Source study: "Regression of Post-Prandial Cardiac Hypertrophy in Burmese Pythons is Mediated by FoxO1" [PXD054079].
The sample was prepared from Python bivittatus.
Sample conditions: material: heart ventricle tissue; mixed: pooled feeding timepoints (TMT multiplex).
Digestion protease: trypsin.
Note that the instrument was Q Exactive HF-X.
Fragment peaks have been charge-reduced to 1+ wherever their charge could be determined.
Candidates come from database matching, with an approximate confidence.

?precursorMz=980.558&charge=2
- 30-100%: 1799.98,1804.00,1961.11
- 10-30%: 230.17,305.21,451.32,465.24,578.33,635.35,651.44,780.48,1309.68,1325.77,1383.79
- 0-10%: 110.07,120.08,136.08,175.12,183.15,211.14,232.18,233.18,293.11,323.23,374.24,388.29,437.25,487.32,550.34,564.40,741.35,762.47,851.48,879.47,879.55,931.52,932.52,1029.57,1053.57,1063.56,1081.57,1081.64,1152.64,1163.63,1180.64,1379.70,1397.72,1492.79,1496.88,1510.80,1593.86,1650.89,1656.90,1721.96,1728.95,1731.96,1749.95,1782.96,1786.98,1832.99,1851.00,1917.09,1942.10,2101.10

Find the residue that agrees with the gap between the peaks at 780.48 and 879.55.
A residue mass of 99.07, that of valine (V), matches the observed gap of 99.07.

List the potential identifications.
(tmtpro)-C(cam)LGPFTTVESLK(tmtpro)
ID confidence: very high
Also possible: none found

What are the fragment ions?
imm(F) = 120.08, tag ion = 305.21, a1 = 437.25, y1 = 451.32, b1 = 465.24, a2 = 550.34, y2 = 564.40, b2 = 578.33, b3 = 635.35, y3 = 651.44, y4-H2O = 762.47, y4 = 780.48, a5 = 851.48, b5 = 879.47, y5 = 879.55, a7 = 1053.57, b7-H2O = 1063.56, b7 = 1081.57, y7 = 1081.64, a8 = 1152.64, b8 = 1180.64, b9 = 1309.68, y9 = 1325.77